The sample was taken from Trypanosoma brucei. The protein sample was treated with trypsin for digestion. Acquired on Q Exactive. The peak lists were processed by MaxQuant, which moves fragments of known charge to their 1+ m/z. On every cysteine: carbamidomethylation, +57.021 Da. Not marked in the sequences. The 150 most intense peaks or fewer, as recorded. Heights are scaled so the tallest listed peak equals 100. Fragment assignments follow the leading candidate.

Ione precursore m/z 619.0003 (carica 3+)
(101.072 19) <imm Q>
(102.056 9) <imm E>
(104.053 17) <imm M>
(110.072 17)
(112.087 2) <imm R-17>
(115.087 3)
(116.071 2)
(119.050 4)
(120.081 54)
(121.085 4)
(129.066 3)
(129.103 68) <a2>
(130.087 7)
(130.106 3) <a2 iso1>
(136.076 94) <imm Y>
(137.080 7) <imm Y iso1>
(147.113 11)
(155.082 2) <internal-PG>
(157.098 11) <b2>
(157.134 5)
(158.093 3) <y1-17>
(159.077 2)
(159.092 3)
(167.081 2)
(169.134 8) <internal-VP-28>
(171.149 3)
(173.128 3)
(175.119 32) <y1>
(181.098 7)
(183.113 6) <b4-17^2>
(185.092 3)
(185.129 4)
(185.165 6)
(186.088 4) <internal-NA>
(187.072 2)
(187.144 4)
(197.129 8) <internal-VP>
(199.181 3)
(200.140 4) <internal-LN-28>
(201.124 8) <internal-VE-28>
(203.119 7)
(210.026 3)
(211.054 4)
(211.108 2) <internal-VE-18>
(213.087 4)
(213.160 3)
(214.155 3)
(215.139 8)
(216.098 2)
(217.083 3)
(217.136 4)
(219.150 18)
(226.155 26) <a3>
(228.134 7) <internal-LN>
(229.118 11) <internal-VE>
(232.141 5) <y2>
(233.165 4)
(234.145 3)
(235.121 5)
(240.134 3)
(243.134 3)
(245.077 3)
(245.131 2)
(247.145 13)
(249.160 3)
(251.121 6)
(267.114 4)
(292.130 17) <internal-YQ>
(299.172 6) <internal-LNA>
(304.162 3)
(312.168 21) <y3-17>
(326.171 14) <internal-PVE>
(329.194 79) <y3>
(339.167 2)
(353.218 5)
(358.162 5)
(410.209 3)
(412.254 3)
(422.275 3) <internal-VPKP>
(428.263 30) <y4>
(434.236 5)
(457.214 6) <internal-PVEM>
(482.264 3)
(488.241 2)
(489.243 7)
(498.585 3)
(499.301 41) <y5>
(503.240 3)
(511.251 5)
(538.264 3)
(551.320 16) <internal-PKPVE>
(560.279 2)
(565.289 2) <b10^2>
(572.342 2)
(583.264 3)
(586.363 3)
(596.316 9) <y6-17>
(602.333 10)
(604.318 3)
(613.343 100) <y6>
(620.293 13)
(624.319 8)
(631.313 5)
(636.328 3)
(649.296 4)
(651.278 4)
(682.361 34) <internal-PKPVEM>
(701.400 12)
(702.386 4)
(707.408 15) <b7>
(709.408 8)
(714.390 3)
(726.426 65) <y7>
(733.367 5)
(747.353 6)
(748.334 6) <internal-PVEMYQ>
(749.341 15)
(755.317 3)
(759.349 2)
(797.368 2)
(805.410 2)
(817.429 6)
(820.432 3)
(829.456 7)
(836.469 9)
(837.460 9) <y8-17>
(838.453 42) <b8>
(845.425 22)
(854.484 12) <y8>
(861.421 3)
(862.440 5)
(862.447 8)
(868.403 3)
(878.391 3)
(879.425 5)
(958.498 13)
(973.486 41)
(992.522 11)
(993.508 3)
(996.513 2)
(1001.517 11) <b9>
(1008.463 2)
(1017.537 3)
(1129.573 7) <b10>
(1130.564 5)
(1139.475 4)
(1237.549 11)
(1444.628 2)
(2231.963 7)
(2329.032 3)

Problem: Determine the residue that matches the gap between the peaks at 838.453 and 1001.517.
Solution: A difference of 163.064 is observed; it matches tyrosine (Y), residue mass 163.063.

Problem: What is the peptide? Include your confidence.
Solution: GVPKPVEMYQLNAVPGR, probability 99%

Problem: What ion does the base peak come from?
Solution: Peak m/z 613.343 -> y6: the last 6 residues (NAVPGR), charge 1+.

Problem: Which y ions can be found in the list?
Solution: y1, y2, y3, y4, y5, y6, y7 and y8.